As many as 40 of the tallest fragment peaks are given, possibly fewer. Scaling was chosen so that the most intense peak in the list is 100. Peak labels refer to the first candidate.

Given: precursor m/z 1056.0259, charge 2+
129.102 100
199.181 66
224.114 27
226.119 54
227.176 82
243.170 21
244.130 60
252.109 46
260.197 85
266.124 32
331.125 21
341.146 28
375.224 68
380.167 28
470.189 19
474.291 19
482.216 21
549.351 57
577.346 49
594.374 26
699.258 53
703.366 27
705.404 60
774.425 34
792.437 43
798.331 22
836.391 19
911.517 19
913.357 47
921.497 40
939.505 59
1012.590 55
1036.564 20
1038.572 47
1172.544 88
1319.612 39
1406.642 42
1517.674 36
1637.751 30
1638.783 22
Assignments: {"y2": 260.197, "y3": 375.224, "y4": 474.291, "y6": 703.366, "y10": 1172.544, "y11": 1319.612, "y12": 1406.642, "y14++": 836.391, "b2": 227.176, "b5": 577.346, "b6": 705.404, "b7": 792.437, "b8": 939.505, "b9": 1036.564, "b14": 1637.751, "y2-NH3": 243.170, "y13-NH3": 1517.674, "b7-H2O": 774.425, "b8-H2O": 921.497, "a2": 199.181, "a5": 549.351, "a8": 911.517, "internal NH-CO": 224.114, "internal DK": 244.130, "internal NH": 252.109, "internal HQ": 266.124, "internal PNE": 341.146, "internal NHQ": 380.167, "internal PNEE": 470.189, "internal PNEEND": 699.258}
Proposed peptide: ILVNHQSFPNEENDVDKI (very strong, 99%)
Calculated mass: 2110.0331 Da
Bond coverage: 11 of 17
Source protein: Ras-related protein Rab-32 (RAB32, Q13637)
Residues: 192-209
Organism: Homo sapiens
Measured neutral mass: 2110.037 Da
Residues whose order the peaks leave open: V3-N4, N10-E12, N13-D14, K17-I18

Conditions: Sample organism: Homo sapiens. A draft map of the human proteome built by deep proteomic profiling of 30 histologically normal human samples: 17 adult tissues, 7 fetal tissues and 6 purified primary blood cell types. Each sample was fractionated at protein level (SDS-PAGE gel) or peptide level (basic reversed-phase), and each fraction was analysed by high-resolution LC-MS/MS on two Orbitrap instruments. Sample conditions: clinical group: histologically normal; time: adult; material: monocytes; extract: basic reversed-phase peptide fractionation; method: basic reversed-phase fractionation, LTQ Orbitrap Elite; fraction: 09. Fragmentation by HCD.